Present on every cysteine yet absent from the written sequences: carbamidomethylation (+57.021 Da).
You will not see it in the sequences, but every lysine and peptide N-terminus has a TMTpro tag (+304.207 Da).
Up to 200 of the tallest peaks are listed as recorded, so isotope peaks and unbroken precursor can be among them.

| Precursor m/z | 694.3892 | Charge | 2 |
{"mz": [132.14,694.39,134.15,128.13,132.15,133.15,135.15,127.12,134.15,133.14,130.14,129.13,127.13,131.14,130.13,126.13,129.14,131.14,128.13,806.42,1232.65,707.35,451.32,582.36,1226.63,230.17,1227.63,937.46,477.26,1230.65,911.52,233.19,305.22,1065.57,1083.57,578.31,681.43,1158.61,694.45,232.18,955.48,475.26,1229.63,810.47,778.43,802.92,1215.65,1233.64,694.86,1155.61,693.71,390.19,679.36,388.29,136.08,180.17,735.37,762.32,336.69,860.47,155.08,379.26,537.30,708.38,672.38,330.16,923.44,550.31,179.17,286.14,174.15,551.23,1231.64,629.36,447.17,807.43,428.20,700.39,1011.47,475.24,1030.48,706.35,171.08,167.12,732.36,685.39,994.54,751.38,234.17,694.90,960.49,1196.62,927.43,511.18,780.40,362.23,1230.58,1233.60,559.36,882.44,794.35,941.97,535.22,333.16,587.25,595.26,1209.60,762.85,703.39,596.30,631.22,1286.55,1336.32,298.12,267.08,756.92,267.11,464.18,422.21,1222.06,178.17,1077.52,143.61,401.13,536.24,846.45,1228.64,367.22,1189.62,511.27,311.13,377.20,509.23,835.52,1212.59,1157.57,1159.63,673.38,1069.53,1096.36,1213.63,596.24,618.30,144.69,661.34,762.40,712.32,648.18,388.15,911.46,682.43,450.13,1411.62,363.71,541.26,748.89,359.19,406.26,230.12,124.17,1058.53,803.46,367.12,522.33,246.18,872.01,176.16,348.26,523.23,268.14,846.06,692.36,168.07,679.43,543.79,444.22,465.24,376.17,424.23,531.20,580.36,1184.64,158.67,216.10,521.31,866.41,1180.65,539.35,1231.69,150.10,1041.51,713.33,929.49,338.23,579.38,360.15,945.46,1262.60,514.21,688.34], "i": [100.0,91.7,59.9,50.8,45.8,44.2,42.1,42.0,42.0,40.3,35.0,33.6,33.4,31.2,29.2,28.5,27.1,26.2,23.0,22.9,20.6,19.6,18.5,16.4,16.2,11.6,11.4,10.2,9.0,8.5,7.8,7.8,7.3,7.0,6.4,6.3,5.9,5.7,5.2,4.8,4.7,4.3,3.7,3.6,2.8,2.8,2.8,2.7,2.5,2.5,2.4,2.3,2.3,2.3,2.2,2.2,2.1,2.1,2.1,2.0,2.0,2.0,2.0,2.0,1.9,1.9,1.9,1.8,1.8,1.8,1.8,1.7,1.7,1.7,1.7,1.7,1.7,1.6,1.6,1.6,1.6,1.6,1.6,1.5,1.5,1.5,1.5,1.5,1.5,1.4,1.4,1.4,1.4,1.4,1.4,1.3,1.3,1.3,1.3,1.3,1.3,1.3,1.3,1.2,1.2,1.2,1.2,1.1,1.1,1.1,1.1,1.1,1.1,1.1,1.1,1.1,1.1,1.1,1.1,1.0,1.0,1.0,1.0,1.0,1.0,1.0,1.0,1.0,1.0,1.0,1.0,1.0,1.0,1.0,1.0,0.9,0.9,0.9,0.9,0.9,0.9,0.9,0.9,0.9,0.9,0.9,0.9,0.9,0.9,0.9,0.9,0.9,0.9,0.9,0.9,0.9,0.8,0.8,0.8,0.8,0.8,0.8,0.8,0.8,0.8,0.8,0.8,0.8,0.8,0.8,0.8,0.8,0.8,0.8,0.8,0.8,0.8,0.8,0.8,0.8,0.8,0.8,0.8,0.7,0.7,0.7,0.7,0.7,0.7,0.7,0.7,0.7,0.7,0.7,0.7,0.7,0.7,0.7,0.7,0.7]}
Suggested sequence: GDTEVMK, probability 0.99
Modifications: only the fixed ones; Explained intensity: 77%; From protein: Chromogranin-A (CHGA, P10645); Protein's organism: Homo sapiens; Neutral mass: 1386.764 Da
Fragment assignments:
451.32	y1+
582.36	y2+
681.43	y3+
810.47	y4+
911.52	y5+
362.23	b1+
477.26	b2+
578.31	b3+
707.35	b4+
806.42	b5+
937.46	b6+
550.31	a3+
679.36	a4+
778.43	a5+
685.39	prec-H2O++
694.39	prec++
330.16	internal TEV
305.22	whole tag
126.13	tag reporter
127.12	tag reporter
127.13	tag reporter
128.13	tag reporter
128.13	tag reporter
129.13	tag reporter
129.14	tag reporter
130.13	tag reporter
130.14	tag reporter
131.14	tag reporter
131.14	tag reporter
132.14	tag reporter
132.15	tag reporter
133.14	tag reporter
133.15	tag reporter
134.15	tag reporter
134.15	tag reporter
135.15	tag reporter
682.43	y3+ 13C
807.43	b5+ 13C

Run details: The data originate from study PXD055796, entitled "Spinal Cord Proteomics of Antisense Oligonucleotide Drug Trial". Taxon: Homo sapiens. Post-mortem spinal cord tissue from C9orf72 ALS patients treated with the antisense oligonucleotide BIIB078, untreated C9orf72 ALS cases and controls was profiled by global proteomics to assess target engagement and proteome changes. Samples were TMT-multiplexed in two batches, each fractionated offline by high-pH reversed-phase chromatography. Digested with trypsin. Acquisition: HCD on Orbitrap Astral.